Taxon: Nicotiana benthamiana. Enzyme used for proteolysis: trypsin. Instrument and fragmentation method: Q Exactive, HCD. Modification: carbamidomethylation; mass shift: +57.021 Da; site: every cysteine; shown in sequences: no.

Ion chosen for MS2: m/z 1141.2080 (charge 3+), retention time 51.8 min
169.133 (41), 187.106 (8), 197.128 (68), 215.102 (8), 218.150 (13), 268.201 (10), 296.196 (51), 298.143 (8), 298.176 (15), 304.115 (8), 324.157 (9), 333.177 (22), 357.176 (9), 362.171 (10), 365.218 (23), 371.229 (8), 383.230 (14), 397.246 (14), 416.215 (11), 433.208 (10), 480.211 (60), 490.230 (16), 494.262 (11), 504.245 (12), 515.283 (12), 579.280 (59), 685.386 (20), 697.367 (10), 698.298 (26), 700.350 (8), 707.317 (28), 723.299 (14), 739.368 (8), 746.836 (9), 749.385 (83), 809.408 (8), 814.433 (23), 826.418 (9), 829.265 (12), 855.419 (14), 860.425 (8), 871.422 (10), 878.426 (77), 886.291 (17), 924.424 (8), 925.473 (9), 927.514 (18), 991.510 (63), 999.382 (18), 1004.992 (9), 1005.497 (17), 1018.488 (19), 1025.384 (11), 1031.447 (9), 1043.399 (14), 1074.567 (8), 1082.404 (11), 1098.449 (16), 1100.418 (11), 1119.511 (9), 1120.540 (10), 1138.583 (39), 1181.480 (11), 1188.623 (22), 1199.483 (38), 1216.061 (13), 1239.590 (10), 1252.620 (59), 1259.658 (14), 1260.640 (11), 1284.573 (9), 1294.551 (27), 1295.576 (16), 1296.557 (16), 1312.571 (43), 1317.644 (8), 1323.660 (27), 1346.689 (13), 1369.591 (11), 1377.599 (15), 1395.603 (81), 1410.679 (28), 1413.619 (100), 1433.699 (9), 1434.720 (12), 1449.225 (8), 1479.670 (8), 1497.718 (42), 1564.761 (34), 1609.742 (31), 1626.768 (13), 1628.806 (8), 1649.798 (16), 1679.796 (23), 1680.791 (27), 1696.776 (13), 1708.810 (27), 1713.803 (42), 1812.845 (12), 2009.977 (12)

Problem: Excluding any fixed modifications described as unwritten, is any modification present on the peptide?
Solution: Yes. Reportable: oxidation on M29.

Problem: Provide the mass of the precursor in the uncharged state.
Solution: Mass (neutral) 3420.602 Da, computed as (m/z − 1.00728) × 3.

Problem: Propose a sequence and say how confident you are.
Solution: LTVGPPEDDCDITPVVSESSANFIEGLVM(ox)DAK - 99%

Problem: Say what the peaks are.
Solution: 1413.619 [b13], 749.385 [y7], 1395.603 [b13-H2O], 878.426 [y8], 197.128 [b2-H2O], 991.510 [y9], 480.211 [y4], 1252.620 [y11], 579.280 [y5], 296.196 [b3-H2O], 1312.571 [b12], 1713.803 [y16], 1497.718 [y14], 1138.583 [y10], 1199.483 [b11], 1609.742 [b15], 1410.679 [y13], 1294.551 [b12-H2O], 1708.810 [b16], 1323.660 [y12], 814.433 [y8-CH4SO], 333.177 [y3], 1188.623 [y11-CH4SO], 685.386 [y7-CH4SO], 927.514 [y9-CH4SO], 1005.497 [y19^2+ iso1], 1649.798 [y16-CH4SO], 298.176 [TPV internal], 1259.658 [y12-CH4SO], 383.230 [PVVS internal], 397.246 [TPVV internal], 218.150 [y2], 1626.768 [y15], 1696.776 [y16-NH3], 1346.689 [y13-CH4SO], 515.283 [y5-CH4SO], 1812.845 [y17], 504.245 [NFIE internal], 416.215 [y4-CH4SO], 1181.480 [b11-H2O], 1004.992 [y19^2+], 1284.573 [a12], 324.157 [PPE internal], 924.424 [b9], 371.229 [b4], 187.106 [VS internal], 304.115 [SES internal], 809.408 [b8], 860.425 [y8-H2O]
Likely also present: DVFAGIDPDLDAQVEFGAFQK (2+, m/z 1141.55): 215.102 [b2], 362.171 [b3], 433.208 [b4], 490.230 [b5], 697.367 [y6], 925.473 [y8], 1239.590 [y11], 1564.761 [y14], 1679.796 [y15]